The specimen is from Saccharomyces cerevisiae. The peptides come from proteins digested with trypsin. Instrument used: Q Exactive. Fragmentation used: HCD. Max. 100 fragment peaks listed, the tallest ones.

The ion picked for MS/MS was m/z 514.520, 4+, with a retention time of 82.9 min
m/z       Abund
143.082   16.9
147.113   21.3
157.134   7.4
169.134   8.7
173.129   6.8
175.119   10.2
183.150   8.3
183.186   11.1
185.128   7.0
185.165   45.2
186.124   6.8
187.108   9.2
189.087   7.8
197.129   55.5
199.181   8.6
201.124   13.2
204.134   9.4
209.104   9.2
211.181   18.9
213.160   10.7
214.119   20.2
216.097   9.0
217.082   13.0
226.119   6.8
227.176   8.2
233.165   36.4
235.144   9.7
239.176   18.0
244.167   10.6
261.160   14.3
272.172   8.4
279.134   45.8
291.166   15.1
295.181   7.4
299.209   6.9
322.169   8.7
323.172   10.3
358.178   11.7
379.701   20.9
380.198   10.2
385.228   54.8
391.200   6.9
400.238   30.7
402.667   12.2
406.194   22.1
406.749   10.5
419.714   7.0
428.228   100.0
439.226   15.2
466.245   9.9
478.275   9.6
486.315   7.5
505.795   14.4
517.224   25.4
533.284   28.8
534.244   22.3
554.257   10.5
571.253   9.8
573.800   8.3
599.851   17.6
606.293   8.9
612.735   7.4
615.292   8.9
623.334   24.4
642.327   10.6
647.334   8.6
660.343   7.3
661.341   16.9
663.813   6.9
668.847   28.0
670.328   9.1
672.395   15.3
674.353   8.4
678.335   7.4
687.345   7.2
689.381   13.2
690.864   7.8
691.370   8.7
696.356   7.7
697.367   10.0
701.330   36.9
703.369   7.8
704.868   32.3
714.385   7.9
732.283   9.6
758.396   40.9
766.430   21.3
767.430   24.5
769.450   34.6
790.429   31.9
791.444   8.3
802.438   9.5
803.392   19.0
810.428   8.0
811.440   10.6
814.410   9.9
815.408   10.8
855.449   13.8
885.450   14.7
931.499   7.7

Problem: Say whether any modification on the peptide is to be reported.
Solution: The answer is no.

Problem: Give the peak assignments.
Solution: 147.113 [y1 +K] | 204.134 [y2 +G] | 291.166 [y3 +S] | 406.194 [y4 +D] | 647.334 [y6 +IQ] | 668.847 [y12++] | 216.097 [b2 +SQ] | 606.293 [b5 +KFD] | 573.800 [b10++] | 623.334 [b11++ +V] | 704.868 [b12++ +Y] | 186.124 [y2-H2O] | 187.108 [y2-NH3] | 517.224 [y5-NH3] | 379.701 [b7-H2O++] | 696.356 [b12-NH3++] | 391.200 [internal KFD] | 428.228 [internal GDRV]

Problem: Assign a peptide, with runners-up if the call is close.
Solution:
1. SQKFDLGDRVVYIQDSGK: 99%

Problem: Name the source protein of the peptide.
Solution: 5'-3' exoribonuclease 1 (XRN1, P22147), residues 1162 to 1179.

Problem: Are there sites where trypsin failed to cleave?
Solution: 2 skipped, after K3 and R9.